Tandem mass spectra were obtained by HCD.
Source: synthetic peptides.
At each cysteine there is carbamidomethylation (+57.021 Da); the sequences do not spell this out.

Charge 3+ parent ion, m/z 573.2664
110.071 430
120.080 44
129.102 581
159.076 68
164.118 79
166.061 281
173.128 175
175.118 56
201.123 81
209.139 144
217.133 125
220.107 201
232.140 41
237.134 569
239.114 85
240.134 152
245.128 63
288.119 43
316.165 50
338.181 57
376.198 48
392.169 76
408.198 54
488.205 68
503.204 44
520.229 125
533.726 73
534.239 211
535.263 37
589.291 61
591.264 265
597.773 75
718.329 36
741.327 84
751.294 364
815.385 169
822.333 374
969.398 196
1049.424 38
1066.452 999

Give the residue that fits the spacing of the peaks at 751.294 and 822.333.
With a residue mass of 71.037, alanine (A) matches the gap of 71.039.

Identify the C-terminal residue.
Arginine, i.e. R.

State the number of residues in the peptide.
15 residues long.

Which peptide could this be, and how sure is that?
VHTGEKPFACAQCGR [confident]

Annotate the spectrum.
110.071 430 imm(H)
120.080 44 imm(F)
129.102 581 ?
159.076 68 internal TG
164.118 79 ?
166.061 281 ?
173.128 175 ?
175.118 56 y1
201.123 81 ?
209.139 144 a2
217.133 125 internal PF-CO
220.107 201 ?
232.140 41 y2
237.134 569 b2
239.114 85 internal HT
240.134 152 ?
245.128 63 internal PF
288.119 43 internal TGE
316.165 50 internal PFA
338.181 57 b3
376.198 48 ?
392.169 76 y3
408.198 54 ?
488.205 68 ?
503.204 44 y4-NH3
520.229 125 y4
533.726 73 y9(2+)
534.239 211 ?
535.263 37 ?
589.291 61 ?
591.264 265 y5
597.773 75 y10(2+)
718.329 36 ?
741.327 84 y13(2+)
751.294 364 y6
815.385 169 ?
822.333 374 y7
969.398 196 y8
1049.424 38 y9-NH3
1066.452 999 y9